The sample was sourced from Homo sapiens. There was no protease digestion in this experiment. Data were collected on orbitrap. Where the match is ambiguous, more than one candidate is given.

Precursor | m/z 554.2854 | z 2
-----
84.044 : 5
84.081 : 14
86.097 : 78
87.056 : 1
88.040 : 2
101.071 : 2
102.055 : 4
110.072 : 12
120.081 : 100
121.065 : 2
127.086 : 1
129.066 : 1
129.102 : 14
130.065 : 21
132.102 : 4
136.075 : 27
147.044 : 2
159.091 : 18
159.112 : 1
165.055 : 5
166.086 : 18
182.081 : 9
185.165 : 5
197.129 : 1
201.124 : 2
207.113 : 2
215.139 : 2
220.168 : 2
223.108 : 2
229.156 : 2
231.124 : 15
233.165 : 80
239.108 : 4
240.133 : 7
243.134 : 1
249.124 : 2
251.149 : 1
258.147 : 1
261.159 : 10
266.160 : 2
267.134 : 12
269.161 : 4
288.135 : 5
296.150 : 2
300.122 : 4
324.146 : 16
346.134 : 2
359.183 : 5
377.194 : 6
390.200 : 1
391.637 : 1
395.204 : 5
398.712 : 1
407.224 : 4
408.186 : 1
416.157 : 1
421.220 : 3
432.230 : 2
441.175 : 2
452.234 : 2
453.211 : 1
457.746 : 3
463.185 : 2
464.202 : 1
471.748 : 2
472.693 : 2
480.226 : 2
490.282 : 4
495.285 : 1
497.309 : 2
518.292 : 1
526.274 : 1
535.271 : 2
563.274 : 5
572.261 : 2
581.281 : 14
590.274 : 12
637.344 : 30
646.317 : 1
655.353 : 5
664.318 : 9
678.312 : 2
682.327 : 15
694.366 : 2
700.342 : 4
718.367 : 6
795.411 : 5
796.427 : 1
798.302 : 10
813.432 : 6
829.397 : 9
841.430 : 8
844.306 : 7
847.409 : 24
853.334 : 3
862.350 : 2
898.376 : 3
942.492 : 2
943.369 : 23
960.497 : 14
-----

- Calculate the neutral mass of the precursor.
  It is 1106.556 Da, since (m/z − 1.00728) × 2 gives that value.

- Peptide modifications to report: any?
  Modifications to report: none.

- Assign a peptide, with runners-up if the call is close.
  1. FIEKHWTF, probability 0.99

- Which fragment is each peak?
  84.044  Imm-E-H2O
84.081  Imm-K-NH3
86.097  Imm-L/I
102.055  Imm-E
110.072  Imm-H
120.081  Imm-F
159.091  Imm-W
166.086  y1
215.139  IE-CO internal
233.165  a2
243.134  IE internal
249.124  y2-H2O
261.159  b2
266.160  KH internal
267.134  y2
288.135  WT internal
296.150  HW-CO internal
324.146  HW internal
377.194  EKH-H2O internal
390.200  b3
395.204  EKH internal
421.220  b6++
453.211  y3
471.748  b7++
518.292  b4
572.261  y4-H2O
581.281  EKHW internal
590.274  y4
637.344  b5-H2O
655.353  b5
718.367  y5
829.397  y6-H2O
841.430  b6
847.409  y6
942.492  b7
960.497  y7

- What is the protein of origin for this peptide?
  Cysteine-rich protein 2-binding protein (KAT14, Q9H8E8), residues 155 to 162.

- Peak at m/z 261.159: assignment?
  The ion b2 accounts for m/z 261.159: the first 2 residues (FI), charge 1+.

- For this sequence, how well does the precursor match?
  The error is +1.2 ppm relative to the theoretical m/z of 554.2847.

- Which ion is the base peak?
  That peak, m/z 120.081, is Imm-F: the immonium ion of phenylalanine.